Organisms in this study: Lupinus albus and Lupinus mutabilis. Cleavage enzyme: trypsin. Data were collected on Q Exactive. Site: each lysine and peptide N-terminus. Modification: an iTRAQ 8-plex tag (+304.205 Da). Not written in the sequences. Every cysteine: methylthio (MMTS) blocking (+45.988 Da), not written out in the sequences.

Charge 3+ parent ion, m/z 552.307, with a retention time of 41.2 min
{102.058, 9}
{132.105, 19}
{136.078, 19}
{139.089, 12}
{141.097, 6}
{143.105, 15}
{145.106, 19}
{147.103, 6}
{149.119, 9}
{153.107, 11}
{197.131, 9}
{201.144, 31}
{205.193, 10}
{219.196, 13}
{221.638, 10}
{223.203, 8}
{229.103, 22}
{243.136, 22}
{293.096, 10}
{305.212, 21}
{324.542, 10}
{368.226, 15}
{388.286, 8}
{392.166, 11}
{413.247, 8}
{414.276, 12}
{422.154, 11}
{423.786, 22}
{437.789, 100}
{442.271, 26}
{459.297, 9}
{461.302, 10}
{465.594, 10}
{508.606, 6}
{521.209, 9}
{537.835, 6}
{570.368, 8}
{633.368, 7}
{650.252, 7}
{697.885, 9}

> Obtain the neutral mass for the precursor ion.
(m/z − 1.00728) × 3 = 1653.899 Da.

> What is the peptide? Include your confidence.
HKPMYEEI (fairly high)

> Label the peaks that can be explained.
| m/z | ion |
|---|---|
| 437.789 | b2^2+ |
| 442.271 | b1 |
| 243.136 | y2-H2O |
| 305.212 | whole tag |
| 136.078 | immonium Y |
| 414.276 | a1 |
| 422.154 | internal-YEE |
| 221.638 | b1^2+ |
| 697.885 | b6^2+ |
| 633.368 | b5^2+ |
| 650.252 | internal-PMYEE |

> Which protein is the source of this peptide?
Adenosine kinase (LLUT_LOCUS10942, A0AAV1WLW0, Lupinus luteus), residues 44 to 51.

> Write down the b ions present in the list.
b1, b2, b5 and b6.

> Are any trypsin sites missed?
None.

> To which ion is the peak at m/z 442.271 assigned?
That peak, m/z 442.271, is b1: the first residue (H), charge 1+.